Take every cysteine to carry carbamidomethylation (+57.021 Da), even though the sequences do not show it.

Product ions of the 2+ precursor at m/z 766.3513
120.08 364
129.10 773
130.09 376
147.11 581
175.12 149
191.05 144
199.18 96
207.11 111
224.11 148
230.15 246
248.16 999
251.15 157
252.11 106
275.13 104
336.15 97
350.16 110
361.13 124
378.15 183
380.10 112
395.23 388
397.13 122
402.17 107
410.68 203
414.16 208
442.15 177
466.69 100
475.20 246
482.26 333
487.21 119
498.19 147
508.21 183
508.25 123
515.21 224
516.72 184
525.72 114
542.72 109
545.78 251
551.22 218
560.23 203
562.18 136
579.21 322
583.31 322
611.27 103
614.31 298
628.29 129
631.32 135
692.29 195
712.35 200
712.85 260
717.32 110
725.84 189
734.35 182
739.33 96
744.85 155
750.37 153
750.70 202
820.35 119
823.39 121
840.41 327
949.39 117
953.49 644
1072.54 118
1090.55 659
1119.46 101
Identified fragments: 147.11 = y1 | 248.16 = y2 | 395.23 = y3 | 482.26 = y4 | 583.31 = y5 | 712.35 = y6 | 840.41 = y7 | 953.49 = y8 | 1090.55 = y9 | 545.78 = y9++ | 614.31 = y10++ | 191.05 = b1 | 442.15 = b3 | 579.21 = b4 | 692.29 = b5 | 820.35 = b6 | 410.68 = b6++ | 949.39 = b7 | 475.20 = b7++ | 525.72 = b8++ | 129.10 = y1-H2O | 130.09 = y1-NH3 | 230.15 = y2-H2O | 823.39 = y7-NH3 | 1072.54 = y9-H2O | 378.15 = b3-CH4SO | 515.21 = b4-CH4SO | 562.18 = b4-NH3 | 628.29 = b5-CH4SO | 402.17 = b6-NH3++ | 466.69 = b7-NH3++ | 516.72 = b8-H2O++ | 1119.46 = b9-H2O | 560.23 = b9-H2O++ | 414.16 = a3 | 734.35 = precursor-CH4SO++ | 224.11 = internal NH-CO | 251.15 = internal HL | 252.11 = internal NH | 275.13 = internal HH | 336.15 = internal TSF | 508.25 = internal HLQE | 120.08 = immonium F
Match: [Carbamyl]-M[Oxidation]NHHLQETSFTK [firm, 99%]
Theoretical neutral mass: 1530.6885 Da | Error: -0.3 ppm | Intensity explained: 79% | Stretches of unproven order: none

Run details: Sampled organism(s): Homo sapiens. Sample details: clinical group: histologically normal; time: adult; material: natural killer cells; extract: basic reversed-phase peptide fractionation; method: basic reversed-phase fractionation, LTQ Orbitrap Elite; fraction: 27. MS2 fragmentation method: HCD.